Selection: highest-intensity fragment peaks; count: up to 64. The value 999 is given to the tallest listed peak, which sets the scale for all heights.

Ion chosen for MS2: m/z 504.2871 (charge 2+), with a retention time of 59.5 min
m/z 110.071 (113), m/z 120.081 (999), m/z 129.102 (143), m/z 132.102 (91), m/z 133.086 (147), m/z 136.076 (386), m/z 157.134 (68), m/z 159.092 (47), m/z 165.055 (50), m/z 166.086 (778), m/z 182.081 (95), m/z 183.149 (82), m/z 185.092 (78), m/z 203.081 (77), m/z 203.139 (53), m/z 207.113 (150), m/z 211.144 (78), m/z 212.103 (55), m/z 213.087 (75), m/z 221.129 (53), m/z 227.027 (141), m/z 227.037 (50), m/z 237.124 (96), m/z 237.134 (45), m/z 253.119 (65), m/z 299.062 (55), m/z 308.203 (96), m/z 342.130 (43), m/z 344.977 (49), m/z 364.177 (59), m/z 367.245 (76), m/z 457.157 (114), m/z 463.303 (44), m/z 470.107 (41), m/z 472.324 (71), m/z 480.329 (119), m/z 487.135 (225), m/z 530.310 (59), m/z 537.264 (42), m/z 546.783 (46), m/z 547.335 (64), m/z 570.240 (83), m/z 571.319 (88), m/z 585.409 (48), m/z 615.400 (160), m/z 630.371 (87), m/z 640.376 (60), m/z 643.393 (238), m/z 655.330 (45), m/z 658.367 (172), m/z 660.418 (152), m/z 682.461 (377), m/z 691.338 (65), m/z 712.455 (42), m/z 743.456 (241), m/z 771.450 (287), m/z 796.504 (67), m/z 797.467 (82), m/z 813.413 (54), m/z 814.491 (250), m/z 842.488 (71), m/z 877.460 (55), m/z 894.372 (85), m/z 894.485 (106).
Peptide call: LPRIYQAF
Confidence: secure, 99%
Molecular formula: C49H74N12O11
Mass error: -0.4 ppm
Intensity explained: 53%
Cleavages seen: 7 of 7
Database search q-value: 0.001
Organism: Homo sapiens
Neutral mass: 1006.560 Da
Matched peaks:
m/z 120.081: immonium F
m/z 136.076: immonium Y
m/z 166.086: y1
m/z 183.149: a2
m/z 211.144: b2
m/z 237.124: y2
m/z 367.245: b3
m/z 463.303: b4-NH3
m/z 480.329: b4
m/z 530.310: internal-PRIY
m/z 615.400: a5
m/z 643.393: b5
m/z 658.367: internal-PRIYQ
m/z 743.456: a6
m/z 771.450: b6
m/z 814.491: a7
m/z 842.488: b7
m/z 877.460: y7-NH3
m/z 894.485: y7

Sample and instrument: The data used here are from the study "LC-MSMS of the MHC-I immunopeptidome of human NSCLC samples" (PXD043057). Sample species: Homo sapiens. Digestion protocol: none (no protease). Acquisition instrument: orbitrap.